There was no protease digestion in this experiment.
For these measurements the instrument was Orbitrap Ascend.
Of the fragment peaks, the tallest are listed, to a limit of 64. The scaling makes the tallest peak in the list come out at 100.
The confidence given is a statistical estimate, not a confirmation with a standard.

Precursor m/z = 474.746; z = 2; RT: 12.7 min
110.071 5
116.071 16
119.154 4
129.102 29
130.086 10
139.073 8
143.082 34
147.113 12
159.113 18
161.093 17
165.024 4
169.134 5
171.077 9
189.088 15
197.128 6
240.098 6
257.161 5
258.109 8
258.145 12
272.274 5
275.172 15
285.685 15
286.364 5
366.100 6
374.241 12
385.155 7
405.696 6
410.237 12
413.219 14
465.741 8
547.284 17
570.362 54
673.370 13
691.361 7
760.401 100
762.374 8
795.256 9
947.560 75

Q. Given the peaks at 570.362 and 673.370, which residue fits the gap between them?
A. Gap: 103.008 | Match: cysteine (C) | Residue mass: 103.009

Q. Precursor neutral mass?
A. That works out to 947.477 Da: (m/z − 1.00728) × 2.

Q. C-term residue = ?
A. K = lysine.

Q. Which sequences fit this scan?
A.
1. STSCPVVQK	almost certain, 99%

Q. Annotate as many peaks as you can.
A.
- 147.113: y1
- 275.172: y2
- 374.241: y3
- 570.362: y5
- 285.685: y5^2+
- 673.370: y6
- 760.401: y7
- 189.088: b2
- 129.102: y1-H2O
- 130.086: y1-NH3
- 257.161: y2-H2O
- 258.145: y2-NH3
- 171.077: b2-H2O
- 258.109: b3-H2O
- 161.093: a2
- 465.741: precursor-H2O^2+
- 169.134: internal-PV-CO
- 197.128: internal-PV

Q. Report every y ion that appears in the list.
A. y1, y2, y3, y5, y6 and y7.